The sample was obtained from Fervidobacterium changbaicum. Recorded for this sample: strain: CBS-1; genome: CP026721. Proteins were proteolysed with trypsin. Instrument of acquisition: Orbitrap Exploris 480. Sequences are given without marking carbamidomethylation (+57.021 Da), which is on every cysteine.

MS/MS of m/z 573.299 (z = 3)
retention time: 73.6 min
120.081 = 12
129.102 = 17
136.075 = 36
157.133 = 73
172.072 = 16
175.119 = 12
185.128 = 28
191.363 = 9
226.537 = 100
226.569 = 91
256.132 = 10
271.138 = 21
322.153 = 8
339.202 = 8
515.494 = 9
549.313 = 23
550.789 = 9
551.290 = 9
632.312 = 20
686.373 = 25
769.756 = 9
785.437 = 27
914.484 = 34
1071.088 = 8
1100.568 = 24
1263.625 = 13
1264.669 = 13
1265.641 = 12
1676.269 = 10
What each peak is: 175.12 (y1), 549.31 (y5), 686.37 (y6), 785.44 (y7), 914.48 (y8), 1100.57 (y9), 550.79 (y9^2), 1263.63 (y10), 632.31 (y10^2), 185.13 (b2), 157.13 (a2), 172.07 (int. NG), 271.14 (int. NGV), 120.08 (imm(F)), 136.08 (imm(Y)), 551.29 (y9^2 M+1)
Candidates:
- ALNGVYWEVHGGFLR | 0.99
PTMs: none | Formula: C81H116N22O20 | Bonds covered: 8 of 14 | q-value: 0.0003 | Protein match: Beta sliding clamp (dnaN, A0ABX5QS69) | Residues: 155-169